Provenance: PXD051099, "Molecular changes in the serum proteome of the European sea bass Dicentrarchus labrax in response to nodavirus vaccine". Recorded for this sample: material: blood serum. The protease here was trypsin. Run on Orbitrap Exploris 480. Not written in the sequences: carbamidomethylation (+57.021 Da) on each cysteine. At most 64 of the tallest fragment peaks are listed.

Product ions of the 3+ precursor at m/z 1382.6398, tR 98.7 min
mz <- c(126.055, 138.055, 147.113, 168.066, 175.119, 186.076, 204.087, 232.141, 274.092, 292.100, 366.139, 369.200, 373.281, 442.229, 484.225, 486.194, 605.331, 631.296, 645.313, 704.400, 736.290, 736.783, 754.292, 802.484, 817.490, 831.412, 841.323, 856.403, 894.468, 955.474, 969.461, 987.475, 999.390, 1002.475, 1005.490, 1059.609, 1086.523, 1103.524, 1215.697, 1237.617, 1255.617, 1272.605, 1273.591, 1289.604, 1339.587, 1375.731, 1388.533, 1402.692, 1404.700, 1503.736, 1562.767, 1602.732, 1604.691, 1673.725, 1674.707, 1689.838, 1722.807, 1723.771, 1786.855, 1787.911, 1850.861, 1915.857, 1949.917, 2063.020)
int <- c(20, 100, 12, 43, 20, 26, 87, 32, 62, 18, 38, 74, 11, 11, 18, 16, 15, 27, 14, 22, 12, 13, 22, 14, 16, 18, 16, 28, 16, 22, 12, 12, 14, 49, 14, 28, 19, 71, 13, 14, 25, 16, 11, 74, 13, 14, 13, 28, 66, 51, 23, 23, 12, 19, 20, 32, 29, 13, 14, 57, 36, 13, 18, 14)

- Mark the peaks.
  175.119: y1+ +R, 232.141: y2+ +G, 369.200: y3+ +H, 484.225: y4+ +D, 631.296: y5+ +F, 831.412: y7+ +SI, 1002.475: y9+ +GN, 1103.524: y10+ +T, 1289.604: y11+ +W, 1402.692: y12+ +L, 1503.736: y13+ +T, 1689.838: y15+ +SV, 486.194: b4+, 754.292: b6+ +MH, 841.323: b7+ +S, 999.390: b9+ +SA, 1388.533: b13+, 1949.917: y36-H2O++, 736.290: b6-H2O+, 736.783: b14-NH3++, 442.229: int ALEQ

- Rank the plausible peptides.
  DNQQMHSSASNGMTLALEQGDQLSVTLWTGNSIFDHGR, secure
Probable second peptide in the scan: VSLEFSPSSAVPGEETTLQVTAQPDSLCGVSAVDQSVLIK, charge 3, m/z 1382.70; its peaks: 147.113: y1+, 373.281: y3+, 1005.490: b10+, 1059.609: y10+, 1215.697: y12+, 1375.731: y13+, 1787.911: y17+